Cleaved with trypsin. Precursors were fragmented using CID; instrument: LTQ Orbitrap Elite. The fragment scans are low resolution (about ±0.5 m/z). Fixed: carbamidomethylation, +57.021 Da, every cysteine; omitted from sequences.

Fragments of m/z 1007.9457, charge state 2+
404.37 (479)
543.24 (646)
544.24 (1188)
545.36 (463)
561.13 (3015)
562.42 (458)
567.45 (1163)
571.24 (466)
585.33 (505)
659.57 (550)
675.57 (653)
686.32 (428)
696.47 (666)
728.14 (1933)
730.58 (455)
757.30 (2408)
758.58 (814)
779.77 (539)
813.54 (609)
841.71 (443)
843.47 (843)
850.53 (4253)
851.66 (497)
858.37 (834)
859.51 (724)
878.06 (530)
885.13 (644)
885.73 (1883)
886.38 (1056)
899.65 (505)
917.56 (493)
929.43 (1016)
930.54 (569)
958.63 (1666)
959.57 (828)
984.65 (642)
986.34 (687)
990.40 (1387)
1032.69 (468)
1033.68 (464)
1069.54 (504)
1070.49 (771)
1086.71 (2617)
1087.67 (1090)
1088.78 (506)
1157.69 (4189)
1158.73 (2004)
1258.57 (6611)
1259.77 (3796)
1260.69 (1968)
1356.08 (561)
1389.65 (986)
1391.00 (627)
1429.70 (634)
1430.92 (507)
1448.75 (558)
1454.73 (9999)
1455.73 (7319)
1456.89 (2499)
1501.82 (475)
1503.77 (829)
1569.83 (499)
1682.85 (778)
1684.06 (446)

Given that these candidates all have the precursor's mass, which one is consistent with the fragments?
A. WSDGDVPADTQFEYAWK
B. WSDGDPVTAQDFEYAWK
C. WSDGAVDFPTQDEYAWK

Pick B, WSDGDPVTAQDFEYAWK.

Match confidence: 0.99
Assigned peaks: 404.37: y3, 543.24: b5-H2O, 544.24: b5-NH3 or y8^2, 561.13: b5, 567.45: y4, 696.47: y5, 728.14: y12^2, 757.30: b7, 843.47: y6, 858.37: b8, 929.43: b9, 930.54: b9 isotope, 958.63: y7, 959.57: y7 isotope, 1069.54: y8-NH3, 1086.71: y8, 1087.67: y8 isotope, 1157.69: y9, 1158.73: y9 isotope, 1258.57: y10, 1448.75: b13, 1454.73: y12, 1455.73: y12 isotope, 1569.83: y13, 1682.85: b15